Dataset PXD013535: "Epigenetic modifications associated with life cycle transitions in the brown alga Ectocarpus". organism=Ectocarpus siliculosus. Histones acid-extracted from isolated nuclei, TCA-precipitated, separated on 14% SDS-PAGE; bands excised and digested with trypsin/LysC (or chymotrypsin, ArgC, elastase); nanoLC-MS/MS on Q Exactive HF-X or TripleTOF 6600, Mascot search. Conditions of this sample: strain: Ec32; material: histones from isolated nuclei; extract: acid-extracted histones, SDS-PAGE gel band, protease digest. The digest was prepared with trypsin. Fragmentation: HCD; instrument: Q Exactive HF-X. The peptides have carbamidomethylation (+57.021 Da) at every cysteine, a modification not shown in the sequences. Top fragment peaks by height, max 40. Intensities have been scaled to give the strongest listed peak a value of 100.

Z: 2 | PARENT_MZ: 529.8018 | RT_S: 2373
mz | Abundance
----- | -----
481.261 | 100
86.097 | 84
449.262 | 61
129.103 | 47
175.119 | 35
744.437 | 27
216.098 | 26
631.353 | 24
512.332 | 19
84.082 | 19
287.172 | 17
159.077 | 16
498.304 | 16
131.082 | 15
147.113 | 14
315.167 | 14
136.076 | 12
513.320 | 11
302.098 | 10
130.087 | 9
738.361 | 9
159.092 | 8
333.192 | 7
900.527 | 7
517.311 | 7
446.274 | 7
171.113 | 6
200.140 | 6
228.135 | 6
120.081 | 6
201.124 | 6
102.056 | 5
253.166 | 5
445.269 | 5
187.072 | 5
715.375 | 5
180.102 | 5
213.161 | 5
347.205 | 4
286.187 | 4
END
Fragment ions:
- y1 +R, 175.119
- y3 +TA, 347.205
- y4 +V, 446.274
- y5 +A, 517.311
- y6 +N, 631.353
- y7 +I, 744.437
- y9 +GV, 900.527
- b2 +SA, 159.077
- b3 +G, 216.098
- b4 +V, 315.167
- a2, 131.082
- a4, 287.172
- int(AGV), 228.135
- Imm-L/I, 86.097
Possible peptides:
  SAGVINAVTAR	secure
Molecular formula: C44H79N15O15
Calculated monoisotopic mass: 1057.5880 Da
Precursor error: +1.0 ppm
Share of listed intensity explained: 42%
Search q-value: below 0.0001
Source protein: Cell death suppressor protein (PAO-like, D8LGA0)
Residues: 454-464